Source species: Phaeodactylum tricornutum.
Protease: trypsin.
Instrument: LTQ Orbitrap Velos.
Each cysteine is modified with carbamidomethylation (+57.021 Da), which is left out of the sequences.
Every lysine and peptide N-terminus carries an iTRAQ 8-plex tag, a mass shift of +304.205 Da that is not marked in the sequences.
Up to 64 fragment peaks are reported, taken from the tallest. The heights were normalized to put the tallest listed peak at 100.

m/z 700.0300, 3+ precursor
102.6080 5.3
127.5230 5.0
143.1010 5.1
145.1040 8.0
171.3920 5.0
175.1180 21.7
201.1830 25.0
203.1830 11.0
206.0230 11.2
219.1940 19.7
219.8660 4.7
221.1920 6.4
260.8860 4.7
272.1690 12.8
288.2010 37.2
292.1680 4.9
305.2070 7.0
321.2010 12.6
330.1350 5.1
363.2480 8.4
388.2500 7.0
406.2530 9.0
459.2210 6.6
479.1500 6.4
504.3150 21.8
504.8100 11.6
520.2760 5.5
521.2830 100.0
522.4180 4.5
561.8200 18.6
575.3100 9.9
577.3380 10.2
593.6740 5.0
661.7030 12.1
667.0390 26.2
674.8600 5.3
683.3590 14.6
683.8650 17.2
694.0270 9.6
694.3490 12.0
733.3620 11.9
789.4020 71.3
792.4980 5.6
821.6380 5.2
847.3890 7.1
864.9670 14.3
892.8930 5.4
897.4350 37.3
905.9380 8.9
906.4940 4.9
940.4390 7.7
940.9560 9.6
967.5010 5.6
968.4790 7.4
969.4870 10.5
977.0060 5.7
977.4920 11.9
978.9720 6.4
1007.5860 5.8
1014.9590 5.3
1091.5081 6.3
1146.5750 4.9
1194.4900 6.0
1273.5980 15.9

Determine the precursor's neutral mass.
2097.068 Da, i.e. (m/z − 1.00728) × 3.

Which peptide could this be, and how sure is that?
TDPDQDDKASEIR [very high]

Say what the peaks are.
b2 at 521.2830, y11(2+) at 789.4020, b11-17(2+) at 897.4350, y2 at 288.2010, y1 at 175.1180, y7(2+) at 561.8200, y9(2+) isotope at 683.8650, y9(2+) at 683.3590, p-17(3+) at 694.3490, b4 at 733.3620, y5 at 575.3100, p-18(3+) at 694.0270, b1 at 406.2530, b11(2+) at 905.9380

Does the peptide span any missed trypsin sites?
1, C-terminal to K8.

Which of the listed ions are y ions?
y1, y2, y5, y7, y9 and y11.